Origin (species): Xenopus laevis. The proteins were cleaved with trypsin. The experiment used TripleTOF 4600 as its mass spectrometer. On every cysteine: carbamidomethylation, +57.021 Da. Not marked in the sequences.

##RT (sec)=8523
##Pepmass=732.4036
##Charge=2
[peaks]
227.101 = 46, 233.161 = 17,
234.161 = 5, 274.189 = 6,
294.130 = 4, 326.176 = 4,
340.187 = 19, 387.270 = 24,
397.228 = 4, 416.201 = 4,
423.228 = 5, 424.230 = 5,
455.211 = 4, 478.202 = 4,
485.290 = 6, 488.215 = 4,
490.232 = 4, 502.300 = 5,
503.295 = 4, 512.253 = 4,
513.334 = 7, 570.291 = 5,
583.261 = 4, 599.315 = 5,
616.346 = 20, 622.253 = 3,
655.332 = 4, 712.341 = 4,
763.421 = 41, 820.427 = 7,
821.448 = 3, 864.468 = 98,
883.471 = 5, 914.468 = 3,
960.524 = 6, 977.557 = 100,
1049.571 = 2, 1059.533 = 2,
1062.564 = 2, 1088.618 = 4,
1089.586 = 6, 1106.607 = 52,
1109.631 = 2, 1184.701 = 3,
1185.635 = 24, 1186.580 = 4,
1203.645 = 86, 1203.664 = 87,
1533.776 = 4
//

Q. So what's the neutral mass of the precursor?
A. The expression (m/z − 1.00728) × 2 evaluates to 1462.793 Da.

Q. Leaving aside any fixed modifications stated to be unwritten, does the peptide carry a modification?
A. No modification to report.

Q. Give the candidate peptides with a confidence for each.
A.
- FIPELTFNDIVR (99%)

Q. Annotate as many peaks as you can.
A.
  274.19 y2
  387.27 y3
  502.30 y4
  616.35 y5
  763.42 y6
  864.47 y7
  977.56 y8
  1106.61 y9
  1203.65 y10
  599.32 y5-NH3
  424.23 y7-NH3++
  960.52 y8-NH3
  1089.59 y9-NH3
  1185.64 y10-H2O
  1059.53 b9-H2O
  233.16 a2
  340.19 internal IPE
  490.23 internal FNDI

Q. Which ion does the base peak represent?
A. That's y8 at m/z 977.557, in other words the last 8 residues (LTFNDIVR), charge 1+.

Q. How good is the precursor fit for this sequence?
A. Calculated m/z: 732.3983; error: +7.3 ppm.